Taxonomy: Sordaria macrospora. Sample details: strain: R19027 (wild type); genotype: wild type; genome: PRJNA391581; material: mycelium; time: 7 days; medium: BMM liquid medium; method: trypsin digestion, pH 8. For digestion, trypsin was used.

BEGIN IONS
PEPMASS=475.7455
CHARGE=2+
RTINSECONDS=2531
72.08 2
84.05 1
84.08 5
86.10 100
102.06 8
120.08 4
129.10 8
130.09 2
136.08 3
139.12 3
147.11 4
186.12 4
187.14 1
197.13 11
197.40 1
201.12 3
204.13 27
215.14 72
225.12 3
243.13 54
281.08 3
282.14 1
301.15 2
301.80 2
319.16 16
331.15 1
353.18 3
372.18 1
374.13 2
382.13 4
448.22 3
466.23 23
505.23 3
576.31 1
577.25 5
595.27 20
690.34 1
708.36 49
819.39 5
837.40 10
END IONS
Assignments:
y1 +K: 147.11
y2 +G: 204.13
y3 +D: 319.16
y4 +F: 466.23
y5 +E: 595.27
y6 +I: 708.36
y7 +E: 837.40
b2 +LE: 243.13
y1-H2O: 129.10
y1-NH3: 130.09
y2-H2O: 186.12
y3-H2O: 301.15
y4-H2O: 448.22
y6-H2O: 690.34
y7-H2O: 819.39
b2-H2O: 225.12
a2: 215.14
EIE internal: 372.18
IEFD internal: 505.23
imm(E-H2O): 84.05
imm(K-NH3): 84.08
imm(L/I): 86.10
imm(E): 102.06
imm(F): 120.08
Possible identities:
- LEIEFDGK	99%
Calculated monoisotopic mass: 949.4757 Da
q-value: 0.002
Organism: Sordaria macrospora
Peptide ends: one end was not made by the enzyme
Order taken from the database: none